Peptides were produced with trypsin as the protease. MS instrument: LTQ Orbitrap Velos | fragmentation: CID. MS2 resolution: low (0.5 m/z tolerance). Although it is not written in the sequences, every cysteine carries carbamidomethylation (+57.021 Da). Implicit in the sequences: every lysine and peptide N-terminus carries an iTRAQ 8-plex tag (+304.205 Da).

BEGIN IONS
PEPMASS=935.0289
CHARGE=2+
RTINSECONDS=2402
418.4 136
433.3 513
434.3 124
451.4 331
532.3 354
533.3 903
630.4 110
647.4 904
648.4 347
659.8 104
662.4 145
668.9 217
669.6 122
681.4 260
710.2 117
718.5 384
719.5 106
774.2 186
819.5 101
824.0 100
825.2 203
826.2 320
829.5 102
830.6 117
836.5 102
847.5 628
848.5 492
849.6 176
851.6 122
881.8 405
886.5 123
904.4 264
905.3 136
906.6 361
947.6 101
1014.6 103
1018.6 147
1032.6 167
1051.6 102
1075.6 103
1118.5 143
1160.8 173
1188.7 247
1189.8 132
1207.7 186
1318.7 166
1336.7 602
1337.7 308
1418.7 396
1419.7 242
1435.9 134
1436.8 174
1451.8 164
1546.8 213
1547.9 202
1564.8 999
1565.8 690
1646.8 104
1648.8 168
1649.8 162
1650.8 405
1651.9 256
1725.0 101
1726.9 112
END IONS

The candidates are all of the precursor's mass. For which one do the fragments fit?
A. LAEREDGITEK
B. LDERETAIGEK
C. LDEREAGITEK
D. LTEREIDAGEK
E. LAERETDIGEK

Selected: C, LDEREAGITEK. Matches among the b and y ions: 11 for A, 12 for B, 17 for C, 7 for D and 7 for E.

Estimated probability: 99%
Fragment annotation:
451.4: y1
681.4: y3
851.6: y5
1051.6: y7
1207.7: y8
1336.7: y9
668.9: y9++
1451.8: y10
418.4: b1
533.3: b2
662.4: b3
947.6: b5
1018.6: b6
1075.6: b7
1188.7: b8
1418.7: b10
433.3: y1-H2O
1189.8: b8 13C
1337.7: y9 13C
1419.7: b10 13C